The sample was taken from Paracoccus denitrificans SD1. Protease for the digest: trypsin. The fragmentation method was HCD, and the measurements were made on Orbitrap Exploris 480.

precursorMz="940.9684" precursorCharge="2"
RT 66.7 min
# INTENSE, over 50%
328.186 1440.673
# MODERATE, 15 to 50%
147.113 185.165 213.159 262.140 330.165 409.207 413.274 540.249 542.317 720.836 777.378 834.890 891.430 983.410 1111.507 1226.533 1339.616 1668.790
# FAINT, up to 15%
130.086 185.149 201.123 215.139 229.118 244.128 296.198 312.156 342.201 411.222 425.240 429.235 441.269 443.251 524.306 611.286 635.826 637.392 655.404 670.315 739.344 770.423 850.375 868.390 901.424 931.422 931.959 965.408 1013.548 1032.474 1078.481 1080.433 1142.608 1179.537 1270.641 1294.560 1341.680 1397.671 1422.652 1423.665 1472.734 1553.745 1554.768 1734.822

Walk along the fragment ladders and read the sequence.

Precursor (2+) at m/z 940.9684: neutral mass 1879.922 Da.

The y series is read from the C-terminus and starts from water plus a proton (19.018):
y1 147.113: +128.095 = K
y2 262.140: +115.027 = D
y3 409.207: +147.067 = F
y4 540.249: +131.042 = M
y5 611.286: +71.037 = A
y6 739.344: +128.058 = Q
y7 868.390: +129.046 = E
y8 983.410: +115.020 = D
y9 1111.507: +128.097 = K
y10 1226.533: +115.026 = D
y11 1339.616: +113.083 = L/I
y12 1440.673: +101.057 = T
y13 1553.745: +113.072 = L/I
y14 1668.790: +115.045 = D
Spacing between the final y ion and MH+: 212.14 = a gap that may be L/I + V (this step gives no order)

b series, N-terminal residue first, counted from a proton (1.007):
b2 213.159: +212.152 = a gap that may be L/I + V (this step gives no order)
b3 328.186: +115.027 = D
b4 441.269: +113.083 = L/I
b5 542.317: +101.048 = T
b6 655.404: +113.087 = L/I
b7 770.423: +115.019 = D
b9 1013.548: +243.125 = a gap that may be D + K, or R + S (this step gives no order)
b11 1270.641: +257.093 = a gap that may be E + Q (this step gives no order)
b12 1341.680: +71.039 = A
b13 1472.734: +131.054 = M
b15 1734.822: +262.088 = a gap that may be D + F, or M + M (this step gives no order)
Taking water and the last b ion from MH+ leaves 128.10 = K

Combined: <212.152>DLTLDKDEQAMFDK. These steps give only the mass of each gap. L stands for leucine or isoleucine, which have the same mass.

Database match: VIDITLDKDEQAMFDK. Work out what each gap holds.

- VI: calculated 212.152, observed 212.152
The whole peptide comes to 1879.924 Da, against 1879.922 measured.

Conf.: near certain
Peak labels: b3 = 328.186, y12 = 1440.673, y10 = 1226.533, a2 = 185.165, y14 2+ = 834.890, y11 = 1339.616, y13 2+ = 777.378, y2 = 262.140, y3 = 409.207, b2 = 213.159, y9 = 1111.507, y12 2+ = 720.836, y14 = 1668.790, y4 = 540.249, b5 = 542.317, y8 = 983.410, y1 = 147.113, a4 = 413.274, int DIT = 330.165, y15 2+ = 891.430, b5-H2O = 524.306, y7 = 868.390, y5 = 611.286, int ID-CO = 201.123, p-H2O 2+ = 931.959, b4 = 441.269, y1-NH3 = 130.086, b12 = 1341.680, int ID = 229.118, b9 = 1013.548, y11 2+ = 670.315, int IDIT = 443.251, y13 = 1553.745, y6 = 739.344, y8-H2O = 965.408, b7 = 770.423, b6-H2O = 637.392, b15 = 1734.822, int IT = 215.139, b13 = 1472.734, y2-H2O = 244.128, y7-H2O = 850.375, int DIT-H2O = 312.156, y12-H2O iso1 = 1423.665, y12-H2O = 1422.652, b11 2+ = 635.826, b6 = 655.404, b11 = 1270.641, int IDI = 342.201